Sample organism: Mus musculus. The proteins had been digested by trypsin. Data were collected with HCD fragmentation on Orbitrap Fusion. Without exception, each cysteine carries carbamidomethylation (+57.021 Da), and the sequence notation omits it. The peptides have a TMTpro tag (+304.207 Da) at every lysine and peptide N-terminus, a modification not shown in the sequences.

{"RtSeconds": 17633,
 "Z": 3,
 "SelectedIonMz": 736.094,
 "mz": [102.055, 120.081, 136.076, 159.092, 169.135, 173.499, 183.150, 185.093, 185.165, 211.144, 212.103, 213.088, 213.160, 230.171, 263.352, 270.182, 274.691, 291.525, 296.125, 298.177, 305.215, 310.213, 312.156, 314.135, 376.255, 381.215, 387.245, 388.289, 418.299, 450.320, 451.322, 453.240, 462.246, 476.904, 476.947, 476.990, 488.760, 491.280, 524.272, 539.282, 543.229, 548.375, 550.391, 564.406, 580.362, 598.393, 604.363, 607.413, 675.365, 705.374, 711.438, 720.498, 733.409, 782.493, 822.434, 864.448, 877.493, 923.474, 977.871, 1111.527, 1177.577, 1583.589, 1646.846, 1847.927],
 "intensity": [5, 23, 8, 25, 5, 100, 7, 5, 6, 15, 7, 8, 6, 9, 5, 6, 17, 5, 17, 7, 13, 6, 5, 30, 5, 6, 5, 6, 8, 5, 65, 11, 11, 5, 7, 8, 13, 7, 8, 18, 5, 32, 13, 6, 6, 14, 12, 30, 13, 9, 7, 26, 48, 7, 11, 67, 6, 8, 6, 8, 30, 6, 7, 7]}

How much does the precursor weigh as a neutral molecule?
Applying (m/z − 1.00728) × 3 yields 2205.260 Da.

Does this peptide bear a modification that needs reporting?
Negative.

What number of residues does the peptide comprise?
Residue count: 15.

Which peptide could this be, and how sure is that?
ADLEMPTDPLVLGVK, probability 99%

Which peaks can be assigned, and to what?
{"451.322": "y1 +K", "550.391": "y2 +V", "607.413": "y3 +G", "720.498": "y4 +L", "376.255": "b1 +A", "491.280": "b2 +D", "604.363": "b3 +L", "733.409": "b4 +E", "864.448": "b5 +M", "1177.577": "b8 +PTD", "270.182": "internal-VLG", "296.125": "internal-PTD-H2O", "310.213": "internal-PLV", "314.135": "internal-PTD", "524.272": "internal-PTDPL", "102.055": "E immonium", "305.215": "intact tag"}

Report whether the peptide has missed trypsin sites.
No missed sites.

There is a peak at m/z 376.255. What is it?
The m/z 376.255 peak is b1, meaning the first residue (A), charge 1+.

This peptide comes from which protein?
Fanconi anemia group B protein homolog (Fancb, Q5XJY6), residues 24 to 38.

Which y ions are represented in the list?
y1, y2, y3 and y4.